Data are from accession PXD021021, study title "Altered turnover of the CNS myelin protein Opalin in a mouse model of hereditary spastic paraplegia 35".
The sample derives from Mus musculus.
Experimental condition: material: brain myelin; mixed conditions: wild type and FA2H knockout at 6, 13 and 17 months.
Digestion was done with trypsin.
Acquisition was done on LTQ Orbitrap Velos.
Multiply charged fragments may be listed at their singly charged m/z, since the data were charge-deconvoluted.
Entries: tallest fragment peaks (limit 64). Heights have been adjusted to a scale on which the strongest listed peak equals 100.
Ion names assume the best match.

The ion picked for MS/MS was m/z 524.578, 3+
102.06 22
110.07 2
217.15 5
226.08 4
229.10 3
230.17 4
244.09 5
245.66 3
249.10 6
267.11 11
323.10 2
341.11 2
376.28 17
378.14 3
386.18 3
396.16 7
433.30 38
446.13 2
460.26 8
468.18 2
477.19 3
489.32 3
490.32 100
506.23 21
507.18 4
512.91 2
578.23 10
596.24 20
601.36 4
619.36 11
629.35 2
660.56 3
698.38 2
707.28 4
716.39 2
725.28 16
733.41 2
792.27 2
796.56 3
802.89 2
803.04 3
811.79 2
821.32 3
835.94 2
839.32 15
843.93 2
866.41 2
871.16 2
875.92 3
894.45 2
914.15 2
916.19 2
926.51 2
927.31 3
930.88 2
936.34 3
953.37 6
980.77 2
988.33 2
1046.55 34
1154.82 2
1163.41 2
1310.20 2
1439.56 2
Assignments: {"376.28": "y1", "433.30": "y2", "217.15": "y2++", "490.32": "y3", "245.66": "y3++", "619.36": "y4", "733.41": "y5", "267.11": "b2", "396.16": "b3", "596.24": "b5", "725.28": "b6", "839.32": "b7", "953.37": "b8", "477.19": "b8++", "601.36": "y4-H2O", "716.39": "y5-NH3", "249.10": "b2-H2O", "378.14": "b3-H2O", "578.23": "b5-H2O", "821.32": "b7-H2O", "936.34": "b8-NH3", "468.18": "b8-H2O++", "102.06": "a1", "226.08": "internal EN-H2O", "229.10": "internal NN", "244.09": "internal EN", "110.07": "imm H", "230.17": "tag ion"}
Peptide call: EHEEAENNEGGK[TMT6plex]
Probability correct: 99%
Modifications: a TMT 6/10/11-plex tag on K12
Elemental formula: C60[13C]4H99N18[15N]O27
Monoisotopic mass: 1570.7062 Da
Backbone bonds with an ion: 9 of 11
Protein match: Solute carrier family 12 member 5 (Slc12a5, Q91V14)
Position in protein: 100-111
Protein's organism: Mus musculus
Observed mass: 1570.712 Da
Residues whose order the peaks leave open: E1-H2, E4-A5